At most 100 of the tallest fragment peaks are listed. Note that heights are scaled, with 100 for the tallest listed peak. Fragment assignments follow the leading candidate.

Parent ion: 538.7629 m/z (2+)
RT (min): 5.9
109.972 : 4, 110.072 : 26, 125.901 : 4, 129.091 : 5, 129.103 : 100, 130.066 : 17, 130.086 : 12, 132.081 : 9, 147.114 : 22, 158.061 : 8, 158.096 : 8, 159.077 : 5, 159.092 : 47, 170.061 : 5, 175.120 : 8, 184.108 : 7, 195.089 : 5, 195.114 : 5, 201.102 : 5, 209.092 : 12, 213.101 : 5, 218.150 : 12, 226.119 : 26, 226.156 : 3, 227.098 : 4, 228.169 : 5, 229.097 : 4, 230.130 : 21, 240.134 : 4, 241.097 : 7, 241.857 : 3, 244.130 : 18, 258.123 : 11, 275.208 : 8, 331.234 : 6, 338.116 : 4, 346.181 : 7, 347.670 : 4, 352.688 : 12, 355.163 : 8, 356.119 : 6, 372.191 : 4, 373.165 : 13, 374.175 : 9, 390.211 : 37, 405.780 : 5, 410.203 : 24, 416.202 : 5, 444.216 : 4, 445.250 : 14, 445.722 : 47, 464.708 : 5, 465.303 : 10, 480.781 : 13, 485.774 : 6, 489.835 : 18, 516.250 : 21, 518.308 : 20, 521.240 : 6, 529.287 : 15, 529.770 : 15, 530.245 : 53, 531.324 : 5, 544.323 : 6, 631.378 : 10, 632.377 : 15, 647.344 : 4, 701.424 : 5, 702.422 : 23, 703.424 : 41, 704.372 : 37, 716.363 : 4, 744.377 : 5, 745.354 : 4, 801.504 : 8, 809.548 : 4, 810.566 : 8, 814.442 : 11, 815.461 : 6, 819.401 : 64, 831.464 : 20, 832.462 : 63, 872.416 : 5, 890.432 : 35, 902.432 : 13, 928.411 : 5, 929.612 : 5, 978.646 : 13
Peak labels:
- y1, 175.120
- y4, 390.211
- y5, 518.308
- y6, 647.344
- y7, 704.372
- y7 2+, 352.688
- y8, 819.401
- y8 2+, 410.203
- y9, 890.432
- y9 2+, 445.722
- b2, 258.123
- a2, 230.130
- parent-NH3 2+, 530.245
- GEKG internal, 372.191
- Imm-W, 159.092
Best match: WADGEKGASR
ID confidence: firm
Theoretical neutral mass: 1075.5047 Da
Precursor error: +6.1 ppm
Explained intensity: 34%
Backbone bonds with an ion: 7 of 9
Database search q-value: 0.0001
Organism: Acididesulfobacillus acetoxydans
Likely interfering peptide: DKEATAQLAK (2+, m/z 537.80): y1 147.114, y2 218.150, b2 244.130, y3 331.234, y6 631.378, y7 702.422, y8 831.464

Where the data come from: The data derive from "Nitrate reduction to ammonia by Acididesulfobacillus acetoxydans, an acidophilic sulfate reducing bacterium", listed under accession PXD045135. Sample source (organism): Acididesulfobacillus acetoxydans. Conditions of this sample: strain: DSM 29876; material: cells; medium: anoxic basal medium with glycerol and yeast extract; time: mid-exponential phase; treatment: nitrate as electron acceptor (20 mM nitrate). Enzyme: trypsin. The instrument in this experiment was Orbitrap Exploris 480; ions were fragmented by HCD.